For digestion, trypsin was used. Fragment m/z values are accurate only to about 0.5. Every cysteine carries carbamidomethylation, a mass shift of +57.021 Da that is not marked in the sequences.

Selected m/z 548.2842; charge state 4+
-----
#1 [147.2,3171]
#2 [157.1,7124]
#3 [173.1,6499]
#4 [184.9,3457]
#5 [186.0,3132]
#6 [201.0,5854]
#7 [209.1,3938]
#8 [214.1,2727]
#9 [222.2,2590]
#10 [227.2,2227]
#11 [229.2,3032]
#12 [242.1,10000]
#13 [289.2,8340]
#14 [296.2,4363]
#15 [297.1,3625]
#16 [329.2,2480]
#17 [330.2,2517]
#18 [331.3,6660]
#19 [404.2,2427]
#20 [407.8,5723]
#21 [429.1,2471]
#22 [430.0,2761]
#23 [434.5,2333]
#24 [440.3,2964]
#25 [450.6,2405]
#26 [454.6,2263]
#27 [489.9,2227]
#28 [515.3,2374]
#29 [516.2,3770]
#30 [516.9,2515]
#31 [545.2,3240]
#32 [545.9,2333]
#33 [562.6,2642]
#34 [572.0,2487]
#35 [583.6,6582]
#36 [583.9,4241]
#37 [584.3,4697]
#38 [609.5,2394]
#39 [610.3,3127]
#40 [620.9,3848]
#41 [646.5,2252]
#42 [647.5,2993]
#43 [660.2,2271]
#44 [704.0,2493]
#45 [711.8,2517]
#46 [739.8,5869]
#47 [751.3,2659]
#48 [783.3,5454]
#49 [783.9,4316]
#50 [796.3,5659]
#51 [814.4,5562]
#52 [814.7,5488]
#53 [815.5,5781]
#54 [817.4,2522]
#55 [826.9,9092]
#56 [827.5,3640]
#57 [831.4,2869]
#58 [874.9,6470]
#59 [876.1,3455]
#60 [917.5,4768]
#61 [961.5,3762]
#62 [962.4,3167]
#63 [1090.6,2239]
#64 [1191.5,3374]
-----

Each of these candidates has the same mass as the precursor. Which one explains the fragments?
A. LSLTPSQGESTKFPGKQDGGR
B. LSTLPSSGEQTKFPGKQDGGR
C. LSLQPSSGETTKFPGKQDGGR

C
Per candidate, the matched b and y ions number 11 for A, 11 for B and 15 for C.

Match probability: 0.99
Interpreted peaks:
  157.1 y1-H2O
  173.1 a2
  201.0 b2
  214.1 y2-H2O
  289.2 y3
  404.2 y4
  515.3 y5-NH3
  545.2 y10++
  583.9 y17+++
  609.5 b6-NH3
  646.5 y12++
  660.2 y6
  739.8 y14++
  783.3 y15++
  814.4 y8
  817.4 y16-H2O++
  826.9 y16++
  874.9 y17++
  961.5 y9